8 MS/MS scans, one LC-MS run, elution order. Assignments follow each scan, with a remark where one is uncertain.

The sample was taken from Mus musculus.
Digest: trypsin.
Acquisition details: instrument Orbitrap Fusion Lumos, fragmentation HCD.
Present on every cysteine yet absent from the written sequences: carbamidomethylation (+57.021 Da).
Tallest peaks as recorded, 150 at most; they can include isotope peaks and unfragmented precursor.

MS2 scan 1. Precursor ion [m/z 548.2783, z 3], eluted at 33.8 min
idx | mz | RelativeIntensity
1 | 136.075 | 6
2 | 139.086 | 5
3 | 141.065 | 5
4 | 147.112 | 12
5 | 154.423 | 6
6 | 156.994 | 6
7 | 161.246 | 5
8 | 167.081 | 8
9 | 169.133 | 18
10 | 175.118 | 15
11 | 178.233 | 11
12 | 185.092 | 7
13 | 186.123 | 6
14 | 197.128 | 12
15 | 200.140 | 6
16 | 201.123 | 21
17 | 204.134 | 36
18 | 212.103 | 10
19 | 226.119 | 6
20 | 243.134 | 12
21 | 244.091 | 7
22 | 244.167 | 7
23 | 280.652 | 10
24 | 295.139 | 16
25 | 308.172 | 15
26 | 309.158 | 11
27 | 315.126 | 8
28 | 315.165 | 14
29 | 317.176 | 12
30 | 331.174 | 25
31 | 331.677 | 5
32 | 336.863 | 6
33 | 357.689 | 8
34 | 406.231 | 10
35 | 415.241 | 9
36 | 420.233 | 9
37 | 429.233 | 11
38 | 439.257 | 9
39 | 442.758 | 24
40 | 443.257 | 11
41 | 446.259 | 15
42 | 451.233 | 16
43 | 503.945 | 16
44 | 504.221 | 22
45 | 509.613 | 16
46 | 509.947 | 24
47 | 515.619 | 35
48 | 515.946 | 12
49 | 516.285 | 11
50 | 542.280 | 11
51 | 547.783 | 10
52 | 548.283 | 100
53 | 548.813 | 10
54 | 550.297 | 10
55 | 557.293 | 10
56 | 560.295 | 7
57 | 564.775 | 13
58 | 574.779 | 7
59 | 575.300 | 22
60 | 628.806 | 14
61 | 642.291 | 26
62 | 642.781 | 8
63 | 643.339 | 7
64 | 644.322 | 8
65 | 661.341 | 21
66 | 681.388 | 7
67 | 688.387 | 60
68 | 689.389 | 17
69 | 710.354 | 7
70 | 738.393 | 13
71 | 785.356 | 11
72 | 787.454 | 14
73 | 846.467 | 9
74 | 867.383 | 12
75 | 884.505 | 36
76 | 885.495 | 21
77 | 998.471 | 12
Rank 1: S(ph)PQKHTPVLELEGK [high, 98%]
PTMs: phosphorylation on S1
Calculated mass: 1641.8127 Da
Mass error: +0.2 ppm
Cleavages seen: 7 of 13
Organism: Mus musculus
Neutral mass: 1641.813 Da
Order taken from the database: S1-T6, L11-E12
Peak labels: y1 = 147.112 | y2 = 204.134 | y4 = 446.259 | y5 = 575.300 | y6 = 688.387 | y7 = 787.454 | y8 = 884.505 | y8^2 = 442.758 | y2-H2O = 186.123 | y3-H2O = 315.165 | y4-NH3 = 429.233 | y5-H2O = 557.293 | b2-H3PO4 = 167.081 | b3-H3PO4 = 295.139 | b5-H3PO4 = 560.295 | b5-H3PO4^2 = 280.652 | b6-H3PO4 = 661.341 | b6-H3PO4^2 = 331.174 | b10-H3PO4^2 = 550.297 | p-H3PO4^3 = 515.619 | internal PV-CO = 169.133 | internal PV = 197.128 | internal PQ = 226.119 | internal LE = 243.134 | internal PVLE = 439.257 | b6-H3PO4^2 13C = 331.677 | y8^2 13C = 443.257 | y6 13C = 689.389

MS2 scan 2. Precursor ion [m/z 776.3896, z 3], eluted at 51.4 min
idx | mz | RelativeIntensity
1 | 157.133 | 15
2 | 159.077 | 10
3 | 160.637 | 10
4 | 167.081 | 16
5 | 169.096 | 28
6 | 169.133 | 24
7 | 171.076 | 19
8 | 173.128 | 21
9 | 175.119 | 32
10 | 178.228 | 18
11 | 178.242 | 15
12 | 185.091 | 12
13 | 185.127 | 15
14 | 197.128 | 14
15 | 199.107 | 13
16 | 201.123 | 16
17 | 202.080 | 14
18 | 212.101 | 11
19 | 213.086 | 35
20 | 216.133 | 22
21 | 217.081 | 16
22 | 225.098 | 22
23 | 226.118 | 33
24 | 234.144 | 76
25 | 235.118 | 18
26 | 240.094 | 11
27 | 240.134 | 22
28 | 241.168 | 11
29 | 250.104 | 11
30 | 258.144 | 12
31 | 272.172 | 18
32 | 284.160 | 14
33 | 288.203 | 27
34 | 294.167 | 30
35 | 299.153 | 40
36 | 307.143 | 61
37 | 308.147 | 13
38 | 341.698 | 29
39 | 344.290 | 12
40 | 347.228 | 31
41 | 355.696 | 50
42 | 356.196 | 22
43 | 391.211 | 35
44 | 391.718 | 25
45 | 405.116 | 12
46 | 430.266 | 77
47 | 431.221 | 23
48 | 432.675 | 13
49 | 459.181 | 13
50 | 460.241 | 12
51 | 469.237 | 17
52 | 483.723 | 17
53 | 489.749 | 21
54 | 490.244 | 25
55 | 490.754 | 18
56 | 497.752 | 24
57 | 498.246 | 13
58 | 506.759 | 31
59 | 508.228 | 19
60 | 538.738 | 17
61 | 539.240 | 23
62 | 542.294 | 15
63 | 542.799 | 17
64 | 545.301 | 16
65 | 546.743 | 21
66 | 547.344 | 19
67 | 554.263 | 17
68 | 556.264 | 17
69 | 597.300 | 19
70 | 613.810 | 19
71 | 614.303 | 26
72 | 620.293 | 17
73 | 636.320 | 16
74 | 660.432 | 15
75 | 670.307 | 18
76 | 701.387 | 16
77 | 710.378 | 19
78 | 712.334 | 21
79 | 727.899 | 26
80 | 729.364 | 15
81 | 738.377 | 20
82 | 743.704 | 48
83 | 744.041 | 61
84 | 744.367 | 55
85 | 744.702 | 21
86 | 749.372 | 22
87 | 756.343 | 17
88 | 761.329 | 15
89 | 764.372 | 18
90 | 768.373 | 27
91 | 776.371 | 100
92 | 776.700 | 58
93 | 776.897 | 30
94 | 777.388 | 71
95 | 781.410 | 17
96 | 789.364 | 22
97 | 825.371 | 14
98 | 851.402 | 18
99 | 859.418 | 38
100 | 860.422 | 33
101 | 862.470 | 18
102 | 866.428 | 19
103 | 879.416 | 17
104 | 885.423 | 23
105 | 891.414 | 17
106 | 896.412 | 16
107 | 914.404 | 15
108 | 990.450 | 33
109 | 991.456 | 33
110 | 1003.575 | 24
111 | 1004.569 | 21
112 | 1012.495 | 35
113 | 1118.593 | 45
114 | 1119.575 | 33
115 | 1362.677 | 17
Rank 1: HRHPSLAS(ph)SGVN(deam)GGTQLSILSK [low, 45%]; HRHPS(ph)LASSGVNGGTQLSILSK via the M+1 peak [low, 40%]
Organism: Mus musculus
Neutral mass: 2326.147 Da
Peak labels, assuming the first: y2 = 234.144 | y3 = 347.228 | y5 = 547.344 | y6 = 660.432 | y10 = 1003.575 | y11 = 1118.593 | b2 = 294.167 | b3 = 431.221 | b8^2 = 483.723 | y2-H2O = 216.133 | y15-NH3^2 = 756.343 | b5-H2O = 597.300 | b5-H2O^2 = 299.153 | b6-H2O = 710.378 | b6-H2O^2 = 355.696 | b7-H2O = 781.410 | b7-H2O^2 = 391.211 | b10-H3PO4 = 1012.495 | b10-H3PO4^2 = 506.759 | b10-H2O^2 = 546.743 | b12-H3PO4^2 = 613.810 | b15-H2O^2 = 761.329 | b16-H2O^2 = 825.371 | b18-H3PO4^2 = 885.423 | b6-H2O^2 13C = 356.196 | y10 13C = 1004.569

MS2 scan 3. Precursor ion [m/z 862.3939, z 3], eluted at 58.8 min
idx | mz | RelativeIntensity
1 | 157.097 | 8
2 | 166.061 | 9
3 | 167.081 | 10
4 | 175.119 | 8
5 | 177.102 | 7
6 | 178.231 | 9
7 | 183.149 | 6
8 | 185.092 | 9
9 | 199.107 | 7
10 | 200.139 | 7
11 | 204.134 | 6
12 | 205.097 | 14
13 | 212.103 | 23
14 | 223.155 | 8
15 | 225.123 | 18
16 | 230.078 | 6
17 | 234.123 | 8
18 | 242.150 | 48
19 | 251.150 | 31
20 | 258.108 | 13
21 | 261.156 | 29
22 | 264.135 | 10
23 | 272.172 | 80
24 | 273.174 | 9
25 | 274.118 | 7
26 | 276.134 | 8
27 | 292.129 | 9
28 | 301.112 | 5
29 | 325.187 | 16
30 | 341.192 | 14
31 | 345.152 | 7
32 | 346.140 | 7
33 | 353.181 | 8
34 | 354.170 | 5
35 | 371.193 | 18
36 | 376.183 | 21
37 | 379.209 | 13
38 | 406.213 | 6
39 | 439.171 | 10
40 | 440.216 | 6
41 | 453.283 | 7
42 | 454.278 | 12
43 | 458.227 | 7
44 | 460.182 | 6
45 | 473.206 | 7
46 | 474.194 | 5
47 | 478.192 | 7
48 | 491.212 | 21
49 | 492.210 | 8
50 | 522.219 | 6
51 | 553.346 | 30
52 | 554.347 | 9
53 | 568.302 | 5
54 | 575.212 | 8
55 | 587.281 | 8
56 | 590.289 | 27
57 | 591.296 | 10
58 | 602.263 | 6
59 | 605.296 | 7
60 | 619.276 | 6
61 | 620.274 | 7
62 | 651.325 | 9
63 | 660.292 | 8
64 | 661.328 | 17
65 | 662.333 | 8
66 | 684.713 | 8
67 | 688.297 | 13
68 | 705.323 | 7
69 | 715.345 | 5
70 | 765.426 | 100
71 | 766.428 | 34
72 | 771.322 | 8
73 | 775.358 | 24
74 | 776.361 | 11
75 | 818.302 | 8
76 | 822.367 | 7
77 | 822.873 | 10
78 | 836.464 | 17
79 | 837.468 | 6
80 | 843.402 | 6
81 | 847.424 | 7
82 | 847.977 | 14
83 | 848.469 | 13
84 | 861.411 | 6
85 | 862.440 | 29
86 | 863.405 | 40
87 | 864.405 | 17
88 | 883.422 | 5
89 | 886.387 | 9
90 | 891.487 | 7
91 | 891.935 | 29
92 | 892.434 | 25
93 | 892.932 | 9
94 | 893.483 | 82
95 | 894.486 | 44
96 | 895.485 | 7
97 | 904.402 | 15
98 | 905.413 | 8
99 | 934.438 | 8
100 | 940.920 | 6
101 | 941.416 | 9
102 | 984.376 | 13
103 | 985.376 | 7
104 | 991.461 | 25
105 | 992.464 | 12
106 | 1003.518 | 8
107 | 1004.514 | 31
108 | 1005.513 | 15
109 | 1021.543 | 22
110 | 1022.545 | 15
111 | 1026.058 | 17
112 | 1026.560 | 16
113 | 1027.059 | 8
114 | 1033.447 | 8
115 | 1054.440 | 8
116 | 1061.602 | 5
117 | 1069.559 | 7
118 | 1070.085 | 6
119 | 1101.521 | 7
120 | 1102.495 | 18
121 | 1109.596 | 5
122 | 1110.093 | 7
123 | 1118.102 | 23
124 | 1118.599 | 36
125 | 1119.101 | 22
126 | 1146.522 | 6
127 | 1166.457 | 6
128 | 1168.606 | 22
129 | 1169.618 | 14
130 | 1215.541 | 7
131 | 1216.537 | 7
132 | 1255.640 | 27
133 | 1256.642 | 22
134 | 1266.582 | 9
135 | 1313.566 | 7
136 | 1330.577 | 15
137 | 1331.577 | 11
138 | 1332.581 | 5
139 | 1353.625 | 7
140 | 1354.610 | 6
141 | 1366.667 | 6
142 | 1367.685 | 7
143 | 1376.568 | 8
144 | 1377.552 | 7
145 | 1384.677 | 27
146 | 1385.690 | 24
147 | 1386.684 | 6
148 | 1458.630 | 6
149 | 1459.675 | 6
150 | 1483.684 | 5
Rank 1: FGSADN(deam)IAHLKDPM(ox)EDGPPEEAAR via the M+1 peak [low, 60%]; FGSADNIAHLKDPM(ox)EDGPPEEAAR via the M+2 peak [very low, 25%]; other [very low, 15%]
The extra dalton could be deamidation or an isotope peak.
Organism: Mus musculus
Neutral mass: 2584.160 Da (M+1 peak)
Peak labels, assuming the first: y1 = 175.119 | y9 = 941.416 | y16^2 = 904.402 | b2 = 205.097 | b3 = 292.129 | b5 = 478.192 | b15^2 = 822.367 | y7-H2O^2 = 376.183 | y20-H2O^2 = 1102.495 | b3-H2O = 274.118 | b4-H2O = 345.152 | b5-H2O = 460.182 | b6-H2O = 575.212 | b7-H2O = 688.297 | a2 = 177.102 | a3 = 264.135 | b15^2 13C = 822.873

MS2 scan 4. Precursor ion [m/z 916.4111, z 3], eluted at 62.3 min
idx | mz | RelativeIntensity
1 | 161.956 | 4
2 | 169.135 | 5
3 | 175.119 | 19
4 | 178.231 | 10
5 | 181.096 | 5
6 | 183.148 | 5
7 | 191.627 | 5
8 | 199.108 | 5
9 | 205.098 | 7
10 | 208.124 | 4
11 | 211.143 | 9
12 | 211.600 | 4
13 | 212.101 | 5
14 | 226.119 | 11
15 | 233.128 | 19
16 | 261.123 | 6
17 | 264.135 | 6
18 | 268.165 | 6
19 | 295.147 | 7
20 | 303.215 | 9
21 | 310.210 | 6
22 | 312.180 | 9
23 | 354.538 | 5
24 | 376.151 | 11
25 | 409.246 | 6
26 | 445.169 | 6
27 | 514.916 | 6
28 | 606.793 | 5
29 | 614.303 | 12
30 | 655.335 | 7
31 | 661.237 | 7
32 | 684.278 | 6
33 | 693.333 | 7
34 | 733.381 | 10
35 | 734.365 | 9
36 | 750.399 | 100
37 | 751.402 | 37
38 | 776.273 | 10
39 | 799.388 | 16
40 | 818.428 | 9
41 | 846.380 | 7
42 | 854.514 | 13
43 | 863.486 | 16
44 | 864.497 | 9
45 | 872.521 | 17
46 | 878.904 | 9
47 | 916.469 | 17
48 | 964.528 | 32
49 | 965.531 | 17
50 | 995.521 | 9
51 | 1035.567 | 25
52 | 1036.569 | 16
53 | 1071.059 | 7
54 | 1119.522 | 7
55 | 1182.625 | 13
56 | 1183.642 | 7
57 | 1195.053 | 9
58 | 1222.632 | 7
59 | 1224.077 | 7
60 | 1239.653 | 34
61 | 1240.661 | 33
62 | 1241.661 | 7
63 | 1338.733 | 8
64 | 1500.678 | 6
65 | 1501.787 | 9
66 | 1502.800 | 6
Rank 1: PYDS(ph)SEDDKEYVGFATLPNQVHR [low, 55%]; PYDSS(ph)EDDKEYVGFATLPNQVHR [low, 40%]
Too few site-determining ions to place the modification firmly.
Organism: Mus musculus
Neutral mass: 2746.211 Da
Peak labels, assuming the first: y1 = 175.119 | y2 = 312.180 | y6 = 750.399 | y7 = 863.486 | y8 = 964.528 | y9 = 1035.567 | y10 = 1182.625 | y11 = 1239.653 | y12 = 1338.733 | y13 = 1501.787 | b2 = 261.123 | b3 = 376.151 | y2-NH3 = 295.147 | y6-NH3 = 733.381 | y11-NH3 = 1222.632 | y21-H3PO4^2 = 1195.053 | b4-H3PO4 = 445.169 | b6-H3PO4 = 661.237 | b7-H3PO4 = 776.273 | a2 = 233.128 | internal LP-CO = 183.148 | internal GF = 205.098 | internal LP = 211.143 | internal PN = 212.101 | y6 13C = 751.402 | y7 13C = 864.497 | y8 13C = 965.531 | y9 13C = 1036.569 | y11 13C = 1240.661 | y11 13C2 = 1241.661 | y13 13C = 1502.800

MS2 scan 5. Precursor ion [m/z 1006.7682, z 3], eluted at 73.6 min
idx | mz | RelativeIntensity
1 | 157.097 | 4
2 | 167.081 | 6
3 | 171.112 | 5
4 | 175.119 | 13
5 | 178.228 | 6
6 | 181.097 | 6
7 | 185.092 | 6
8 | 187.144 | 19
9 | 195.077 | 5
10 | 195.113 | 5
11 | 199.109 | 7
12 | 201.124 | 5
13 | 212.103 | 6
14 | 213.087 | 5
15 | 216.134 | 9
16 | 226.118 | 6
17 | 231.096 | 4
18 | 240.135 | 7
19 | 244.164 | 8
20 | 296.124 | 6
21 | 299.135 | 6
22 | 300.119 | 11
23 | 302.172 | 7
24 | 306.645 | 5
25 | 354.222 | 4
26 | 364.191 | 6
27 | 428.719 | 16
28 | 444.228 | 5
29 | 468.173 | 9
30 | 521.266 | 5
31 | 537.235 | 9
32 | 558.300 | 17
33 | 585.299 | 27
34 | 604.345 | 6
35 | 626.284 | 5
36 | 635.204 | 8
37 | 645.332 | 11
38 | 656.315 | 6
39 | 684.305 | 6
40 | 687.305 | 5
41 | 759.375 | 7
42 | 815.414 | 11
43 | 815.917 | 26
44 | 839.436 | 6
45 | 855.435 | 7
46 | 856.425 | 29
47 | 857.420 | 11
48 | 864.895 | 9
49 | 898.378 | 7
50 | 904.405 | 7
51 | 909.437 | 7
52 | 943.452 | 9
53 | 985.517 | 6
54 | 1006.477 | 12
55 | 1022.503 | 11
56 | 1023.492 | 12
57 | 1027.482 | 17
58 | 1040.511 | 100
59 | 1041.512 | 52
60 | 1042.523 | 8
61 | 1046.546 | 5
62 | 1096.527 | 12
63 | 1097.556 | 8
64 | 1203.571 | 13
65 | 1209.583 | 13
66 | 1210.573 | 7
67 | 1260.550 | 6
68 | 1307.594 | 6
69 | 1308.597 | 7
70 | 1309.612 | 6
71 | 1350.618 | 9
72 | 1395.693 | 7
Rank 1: TISIDENMEPS(ph)PTGDFYPSPNSPAAGSR via the M+1 peak [medium, 80%]; TISIDENMEPSPT(ph)GDFYPSPNSPAAGSR via the M+1 peak [very low, 10%]
Too few site-determining ions to place the modification firmly.
Neutral mass: 3017.283 Da (M+1 peak)
Peak labels, assuming the first: y1 = 175.119 | y6 = 558.300 | y7 = 645.332 | y8 = 759.375 | y9 = 856.425 | y9^2 = 428.719 | y10 = 943.452 | y11 = 1040.511 | y12 = 1203.571 | b3 = 302.172 | b8 = 904.405 | y11-H2O = 1022.503 | y11-NH3 = 1023.492 | a2 = 187.144 | internal PS-CO = 157.097 | internal PS-H2O = 167.081 | internal PT-CO = 171.112 | internal PT-H2O = 181.097 | internal PS = 185.092 | internal PT = 199.109 | internal IS = 201.124 | internal PN = 212.103 | internal PAA = 240.135 | internal SPN = 299.135 | internal PS(ph)PTGD = 635.204 | y11 13C = 1041.512 | y11 13C2 = 1042.523

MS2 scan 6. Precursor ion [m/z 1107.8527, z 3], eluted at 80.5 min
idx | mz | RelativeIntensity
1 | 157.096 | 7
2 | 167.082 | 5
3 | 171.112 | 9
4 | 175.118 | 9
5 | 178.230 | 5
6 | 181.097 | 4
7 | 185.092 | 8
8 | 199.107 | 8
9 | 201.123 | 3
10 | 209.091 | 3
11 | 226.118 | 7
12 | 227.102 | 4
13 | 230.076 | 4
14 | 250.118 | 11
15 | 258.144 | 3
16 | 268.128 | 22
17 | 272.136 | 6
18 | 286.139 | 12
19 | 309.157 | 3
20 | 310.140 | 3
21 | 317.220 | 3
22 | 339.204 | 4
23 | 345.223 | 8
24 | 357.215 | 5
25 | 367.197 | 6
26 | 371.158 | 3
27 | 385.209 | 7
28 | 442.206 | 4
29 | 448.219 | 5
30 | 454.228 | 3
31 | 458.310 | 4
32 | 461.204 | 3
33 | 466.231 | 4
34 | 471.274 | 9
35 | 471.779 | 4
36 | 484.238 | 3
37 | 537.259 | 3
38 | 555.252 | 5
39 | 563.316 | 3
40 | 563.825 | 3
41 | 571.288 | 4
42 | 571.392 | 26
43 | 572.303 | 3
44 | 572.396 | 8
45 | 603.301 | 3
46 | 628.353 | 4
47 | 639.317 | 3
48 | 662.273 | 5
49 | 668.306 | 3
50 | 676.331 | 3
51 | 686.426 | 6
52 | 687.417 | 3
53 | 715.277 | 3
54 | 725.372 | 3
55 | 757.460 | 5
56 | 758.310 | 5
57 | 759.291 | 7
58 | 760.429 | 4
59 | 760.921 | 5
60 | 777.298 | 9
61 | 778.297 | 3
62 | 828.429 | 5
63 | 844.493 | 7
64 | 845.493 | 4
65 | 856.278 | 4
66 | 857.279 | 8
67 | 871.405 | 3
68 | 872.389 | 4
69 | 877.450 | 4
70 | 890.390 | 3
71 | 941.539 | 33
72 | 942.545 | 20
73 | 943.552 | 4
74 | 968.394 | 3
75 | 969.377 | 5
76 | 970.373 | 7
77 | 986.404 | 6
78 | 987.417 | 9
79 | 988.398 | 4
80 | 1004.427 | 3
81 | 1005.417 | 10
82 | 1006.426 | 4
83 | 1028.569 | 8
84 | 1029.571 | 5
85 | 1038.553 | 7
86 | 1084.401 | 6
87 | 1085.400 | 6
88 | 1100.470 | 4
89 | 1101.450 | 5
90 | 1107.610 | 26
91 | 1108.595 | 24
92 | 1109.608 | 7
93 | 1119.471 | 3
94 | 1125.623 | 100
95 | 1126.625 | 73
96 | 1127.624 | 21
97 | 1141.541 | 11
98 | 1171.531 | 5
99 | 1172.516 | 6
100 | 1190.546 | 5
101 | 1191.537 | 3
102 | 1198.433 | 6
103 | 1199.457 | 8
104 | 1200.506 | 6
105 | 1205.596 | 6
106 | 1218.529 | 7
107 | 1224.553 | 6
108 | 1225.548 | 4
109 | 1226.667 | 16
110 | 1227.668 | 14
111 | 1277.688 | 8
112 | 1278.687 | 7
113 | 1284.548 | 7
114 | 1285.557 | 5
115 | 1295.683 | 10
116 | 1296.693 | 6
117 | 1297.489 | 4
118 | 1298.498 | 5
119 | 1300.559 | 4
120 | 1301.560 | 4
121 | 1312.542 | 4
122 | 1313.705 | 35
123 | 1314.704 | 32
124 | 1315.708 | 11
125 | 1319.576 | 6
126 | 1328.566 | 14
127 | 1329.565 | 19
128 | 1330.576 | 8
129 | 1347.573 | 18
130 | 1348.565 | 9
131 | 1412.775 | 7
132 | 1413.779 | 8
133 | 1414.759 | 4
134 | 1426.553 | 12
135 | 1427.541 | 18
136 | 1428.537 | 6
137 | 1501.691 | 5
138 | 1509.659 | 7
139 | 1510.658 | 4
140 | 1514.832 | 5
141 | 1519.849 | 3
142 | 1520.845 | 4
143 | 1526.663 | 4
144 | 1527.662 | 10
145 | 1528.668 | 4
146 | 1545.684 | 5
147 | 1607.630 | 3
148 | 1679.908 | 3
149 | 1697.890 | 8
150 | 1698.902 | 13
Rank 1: RDT(ph)SSNDIN(deam)GGVEPTPSTVSTPSPSADLLGLR [fairly high, 85%]; other [very low, 15%]
PTMs: phosphorylation on T3 and deamidation on N9
Calculated mass: 3320.5409 Da
Mass error: -1.4 ppm
Cleavages seen: 21 of 31
Organism: Mus musculus
Neutral mass: 3320.536 Da
Order taken from the database: R1-D2, T3-D7, P14-T15, P16-T18, G30-L31
Peak labels: y1 = 175.118 | y3 = 345.223 | y4 = 458.310 | y5 = 571.392 | y6 = 686.426 | y7 = 757.460 | y8 = 844.493 | y9 = 941.539 | y9^2 = 471.274 | y10 = 1028.569 | y11 = 1125.623 | y11^2 = 563.316 | y12 = 1226.667 | y13 = 1313.705 | y14 = 1412.775 | y17 = 1697.890 | b2 = 272.136 | b7 = 856.278 | b8 = 969.377 | b9 = 1084.401 | b11 = 1198.433 | b12 = 1297.489 | b13 = 1426.553 | y13-H2O = 1295.683 | y17-H2O = 1679.908 | b4-H3PO4 = 442.206 | b7-H3PO4 = 758.310 | b8-H3PO4 = 871.405 | b9-H3PO4 = 986.404 | b11-H3PO4 = 1100.470 | b13-H3PO4 = 1328.566 | b15-H3PO4 = 1526.663 | b15-NH3 = 1607.630 | b24-H3PO4^2 = 1190.546 | internal GV = 157.096 | internal PS-H2O = 167.082 | internal LG = 171.112 | internal PT-H2O = 181.097 | internal PS = 185.092 | internal PT = 199.107 | internal TV = 201.123 | internal EP-H2O = 209.091 | internal EP = 227.102 | internal ND = 230.076 | internal IN(deam)G = 286.139 | internal PSAD = 371.158 | internal PSTV = 385.209 | internal PTPST = 484.238 | y9^2 13C = 471.779 | y5 13C = 572.396 | y8 13C = 845.493 | y9 13C = 942.545 | y9 13C2 = 943.552 | y10 13C = 1029.571 | b9 13C = 1085.400 | y11 13C = 1126.625 | y11 13C2 = 1127.624 | y12 13C = 1227.668 | y13-H2O 13C = 1296.693 | b12 13C = 1298.498 | y13 13C = 1314.704 | y13 13C2 = 1315.708 | b13-H3PO4 13C = 1329.565 | b13-H3PO4 13C2 = 1330.576 | y14 13C = 1413.779 | y17 13C = 1698.902

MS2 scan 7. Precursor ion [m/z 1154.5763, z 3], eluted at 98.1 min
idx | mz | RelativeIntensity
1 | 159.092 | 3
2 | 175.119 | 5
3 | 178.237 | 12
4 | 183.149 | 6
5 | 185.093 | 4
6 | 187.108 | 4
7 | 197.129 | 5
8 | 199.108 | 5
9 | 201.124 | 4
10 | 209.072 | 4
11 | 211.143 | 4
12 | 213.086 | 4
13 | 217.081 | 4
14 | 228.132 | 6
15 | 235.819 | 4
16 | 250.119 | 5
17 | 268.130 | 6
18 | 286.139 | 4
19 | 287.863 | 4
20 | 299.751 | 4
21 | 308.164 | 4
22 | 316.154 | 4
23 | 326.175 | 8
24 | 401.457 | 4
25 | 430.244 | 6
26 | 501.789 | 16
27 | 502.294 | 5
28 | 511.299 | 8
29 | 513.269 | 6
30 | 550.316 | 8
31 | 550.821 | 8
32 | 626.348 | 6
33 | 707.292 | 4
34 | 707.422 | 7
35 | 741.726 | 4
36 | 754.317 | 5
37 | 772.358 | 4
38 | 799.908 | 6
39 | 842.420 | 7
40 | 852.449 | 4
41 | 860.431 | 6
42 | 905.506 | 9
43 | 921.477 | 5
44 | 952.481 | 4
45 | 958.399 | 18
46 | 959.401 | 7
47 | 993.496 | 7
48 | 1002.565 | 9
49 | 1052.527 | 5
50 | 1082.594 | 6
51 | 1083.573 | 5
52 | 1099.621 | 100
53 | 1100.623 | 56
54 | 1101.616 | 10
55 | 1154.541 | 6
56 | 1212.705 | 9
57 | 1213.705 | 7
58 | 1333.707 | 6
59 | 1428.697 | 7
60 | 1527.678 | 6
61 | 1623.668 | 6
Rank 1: HGLSS(ph)VDS(ph)LPLDELPSTVQLLPPPTPVPAPAR via the M+1 peak [very low, 30%]; HGLS(ph)SVDS(ph)LPLDELPSTVQLLPPPTPVPAPAR via the M+1 peak [very low, 25%]; HGLS(ph)S(ph)VDSLPLDELPSTVQLLPPPTPVPAPAR via the M+1 peak [very low, 15%]; other [very low, 30%]
Too few site-determining ions to place the modification firmly.
Neutral mass: 3460.707 Da (M+1 peak)
Peak labels, assuming the first: y1 = 175.119 | y5 = 511.299 | y7 = 707.422 | y9 = 905.506 | y10 = 1002.565 | y10^2 = 501.789 | y11 = 1099.621 | y11^2 = 550.316 | y12 = 1212.705 | b14 = 1623.668 | y11-NH3 = 1082.594 | b9-H3PO4 = 958.399 | internal LP-CO = 183.149 | internal PS = 185.093 | internal PV = 197.129 | internal PT = 199.108 | internal LS = 201.124 | internal LP = 211.143 | internal VQ = 228.132 | internal PST-H2O = 268.130 | internal PST = 286.139 | internal PSTVQ = 513.269 | internal PSTVQL = 626.348 | y10^2 13C = 502.294 | y11^2 13C = 550.821 | b9-H3PO4 13C = 959.401 | y11 13C = 1100.623 | y12 13C = 1213.705

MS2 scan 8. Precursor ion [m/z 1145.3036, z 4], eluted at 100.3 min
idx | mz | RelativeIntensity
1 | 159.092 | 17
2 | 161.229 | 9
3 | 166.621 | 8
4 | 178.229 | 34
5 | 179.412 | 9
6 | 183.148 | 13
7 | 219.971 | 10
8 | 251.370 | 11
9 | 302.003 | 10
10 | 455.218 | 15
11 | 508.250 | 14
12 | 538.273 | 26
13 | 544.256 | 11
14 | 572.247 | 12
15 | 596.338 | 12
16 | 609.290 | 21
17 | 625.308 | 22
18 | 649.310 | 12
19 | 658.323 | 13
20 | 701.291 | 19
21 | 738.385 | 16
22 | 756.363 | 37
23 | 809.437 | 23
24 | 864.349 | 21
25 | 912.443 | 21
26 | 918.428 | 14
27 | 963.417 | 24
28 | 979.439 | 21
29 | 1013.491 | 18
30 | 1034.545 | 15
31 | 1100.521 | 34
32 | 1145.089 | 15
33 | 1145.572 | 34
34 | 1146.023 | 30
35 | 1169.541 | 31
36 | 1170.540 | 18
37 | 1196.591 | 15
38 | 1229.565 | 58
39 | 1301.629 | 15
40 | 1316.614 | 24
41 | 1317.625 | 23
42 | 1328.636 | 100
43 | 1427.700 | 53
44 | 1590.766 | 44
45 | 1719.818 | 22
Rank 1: RS(ph)WQDLIETPLTSSGLHYLQTLPLEDSVFSDSAAISPEHR via the M+2 peak [low, 40%]; RS(ph)WQDLIETPLTSSGLHYLQ(deam)TLPLEDSVFSDSAAISPEHR via the M+1 peak [very low, 10%]; other [low, 50%]
The extra dalton could be deamidation or an isotope peak.
Neutral mass: 4577.185 Da (M+2 peak)
Peak labels, assuming the first: y4 = 538.273 | y5 = 625.308 | y6 = 738.385 | y7 = 809.437 | y11 = 1169.541 | y12 = 1316.614 | b7 = 979.439 | b22-H2O^2 = 1301.629 | imm W = 159.092 | y11 13C = 1170.540 | y12 13C = 1317.625